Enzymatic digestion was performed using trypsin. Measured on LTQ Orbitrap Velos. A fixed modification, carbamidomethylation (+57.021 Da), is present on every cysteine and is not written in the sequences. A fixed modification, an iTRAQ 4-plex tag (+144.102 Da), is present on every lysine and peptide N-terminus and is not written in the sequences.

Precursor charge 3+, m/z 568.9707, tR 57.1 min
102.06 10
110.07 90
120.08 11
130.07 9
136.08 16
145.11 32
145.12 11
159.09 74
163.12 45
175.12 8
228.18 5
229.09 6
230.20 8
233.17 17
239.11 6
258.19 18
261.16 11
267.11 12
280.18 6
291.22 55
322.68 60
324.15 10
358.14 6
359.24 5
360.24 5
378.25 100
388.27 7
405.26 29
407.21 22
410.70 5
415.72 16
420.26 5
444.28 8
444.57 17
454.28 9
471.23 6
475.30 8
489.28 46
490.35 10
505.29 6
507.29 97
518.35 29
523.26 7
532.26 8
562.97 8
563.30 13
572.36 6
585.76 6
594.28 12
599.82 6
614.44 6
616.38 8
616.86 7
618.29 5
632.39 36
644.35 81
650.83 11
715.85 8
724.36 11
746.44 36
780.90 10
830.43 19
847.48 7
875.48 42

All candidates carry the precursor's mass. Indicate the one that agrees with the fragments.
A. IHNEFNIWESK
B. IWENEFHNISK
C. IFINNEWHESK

Selected: C, IFINNEWHESK.

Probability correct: 99%
Assignments:
102.06	imm(E)
110.07	imm(H)
120.08	imm(F)
159.09	imm(W)
229.09	internal NN
230.20	a1
233.17	internal FI-CO
239.11	internal HE-CO
258.19	b1
261.16	internal FI
267.11	internal HE
291.22	y1
322.68	y4++
324.15	internal WH
358.14	internal NNE
360.24	y2-H2O
378.25	y2
405.26	b2
407.21	y5-NH3++
415.72	y5++
471.23	y6-H2O++
489.28	y3-H2O
490.35	a3
507.29	y3
518.35	b3
562.97	p-H2O+++
563.30	p-NH3+++
594.28	y8++
599.82	b8++
632.39	b4
644.35	y4
650.83	y9++
715.85	y10-NH3++
724.36	y10++
746.44	b5
830.43	y5
847.48	a6
875.48	b6